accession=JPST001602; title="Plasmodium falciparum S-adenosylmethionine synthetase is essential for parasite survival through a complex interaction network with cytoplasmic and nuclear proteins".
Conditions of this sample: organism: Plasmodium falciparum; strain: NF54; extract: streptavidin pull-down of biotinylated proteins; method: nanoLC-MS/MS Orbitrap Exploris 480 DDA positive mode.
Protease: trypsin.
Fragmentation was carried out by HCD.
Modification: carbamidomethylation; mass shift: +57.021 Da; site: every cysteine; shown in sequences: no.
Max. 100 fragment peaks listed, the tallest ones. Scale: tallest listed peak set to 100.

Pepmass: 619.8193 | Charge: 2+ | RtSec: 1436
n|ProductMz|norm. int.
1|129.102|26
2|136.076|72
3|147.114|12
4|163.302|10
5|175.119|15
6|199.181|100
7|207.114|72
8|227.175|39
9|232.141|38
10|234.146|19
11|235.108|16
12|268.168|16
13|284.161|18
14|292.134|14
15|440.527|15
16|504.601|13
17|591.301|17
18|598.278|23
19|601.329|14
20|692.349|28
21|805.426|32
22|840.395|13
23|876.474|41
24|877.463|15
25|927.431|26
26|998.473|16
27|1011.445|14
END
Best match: AYQALTDEISK (confident, 99%)
Mods: none | Molecular formula: C54H87N13O20 | Calculated monoisotopic mass: 1237.6190 Da | Precursor error: +4.0 ppm | Precursor neutral mass: 1237.624 Da
Assignments: 207.114 (a2), 136.076 (immonium Y), 876.474 (y8), 805.426 (y7), 692.349 (y6), 129.102 (y1-H2O), 234.146 (y2), 591.301 (y5), 235.108 (b2), 147.114 (y1)